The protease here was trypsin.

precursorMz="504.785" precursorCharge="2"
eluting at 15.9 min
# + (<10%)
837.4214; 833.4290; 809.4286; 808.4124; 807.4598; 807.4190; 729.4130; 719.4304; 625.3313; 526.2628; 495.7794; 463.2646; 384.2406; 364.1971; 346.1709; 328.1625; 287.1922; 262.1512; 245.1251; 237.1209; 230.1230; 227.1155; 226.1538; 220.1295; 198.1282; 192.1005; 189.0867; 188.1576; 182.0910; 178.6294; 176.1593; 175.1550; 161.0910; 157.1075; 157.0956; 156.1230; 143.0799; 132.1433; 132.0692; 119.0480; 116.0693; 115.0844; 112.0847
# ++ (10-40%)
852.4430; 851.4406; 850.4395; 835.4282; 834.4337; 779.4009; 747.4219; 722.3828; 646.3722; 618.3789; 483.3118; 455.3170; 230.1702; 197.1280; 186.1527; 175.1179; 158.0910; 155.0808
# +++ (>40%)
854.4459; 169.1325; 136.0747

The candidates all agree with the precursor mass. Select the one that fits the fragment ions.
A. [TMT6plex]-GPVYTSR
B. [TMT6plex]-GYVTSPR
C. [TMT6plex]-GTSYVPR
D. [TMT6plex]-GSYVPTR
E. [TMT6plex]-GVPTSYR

Select A ([TMT6plex]-GPVYTSR).

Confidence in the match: 98%
Assigned peaks:
mz,ion
175.1179,y1
262.1512,y2
526.2628,y4
625.3313,y5
722.3828,y6
287.1922,b1
384.2406,b2
483.3118,b3
646.3722,b4
747.4219,b5
157.1075,y1-H2O
158.0910,y1-NH3
245.1251,y2-NH3
346.1709,y3-NH3
729.4130,b5-H2O
455.3170,a3
618.3789,a4
719.4304,a5
495.7794,p-H2O 2+
161.0910,internal TS-CO
169.1325,internal PV-CO
189.0867,internal TS
197.1280,internal PV
136.0747,imm(Y)
230.1702,whole tag